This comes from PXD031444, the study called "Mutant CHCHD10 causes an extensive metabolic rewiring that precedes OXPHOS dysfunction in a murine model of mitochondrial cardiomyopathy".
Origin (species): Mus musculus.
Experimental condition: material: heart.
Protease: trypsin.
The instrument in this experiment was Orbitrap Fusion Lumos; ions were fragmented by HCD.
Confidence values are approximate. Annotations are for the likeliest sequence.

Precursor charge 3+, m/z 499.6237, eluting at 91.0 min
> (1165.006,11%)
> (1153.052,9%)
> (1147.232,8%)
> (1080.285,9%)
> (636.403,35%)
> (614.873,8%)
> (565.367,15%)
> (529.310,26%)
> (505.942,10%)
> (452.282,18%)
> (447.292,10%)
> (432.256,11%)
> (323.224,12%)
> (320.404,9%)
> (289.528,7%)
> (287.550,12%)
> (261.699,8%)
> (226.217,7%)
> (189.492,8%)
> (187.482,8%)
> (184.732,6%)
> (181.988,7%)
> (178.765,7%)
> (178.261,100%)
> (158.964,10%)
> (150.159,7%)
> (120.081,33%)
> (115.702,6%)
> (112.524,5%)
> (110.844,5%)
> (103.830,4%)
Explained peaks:
432.256,y4
529.310,y5
452.282,b1
565.367,b2
636.403,b3
120.081,immonium F
Best match: (tmtpro)-FLAFANPLSGR, probability 99%
Modified residues: a TMTpro tag on the N-terminus
Formula: C64[13C]7H110N16[15N]2O17
Theoretical neutral mass: 1495.8472 Da
Intensity explained: 32%
Bonds covered: 5 of 10
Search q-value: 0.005
Source protein: Myozenin-2 (Myoz2, Q9JJW5)
Location: 219-229
Organism: Mus musculus
Stretches of unproven order: F4-N6, L8-R11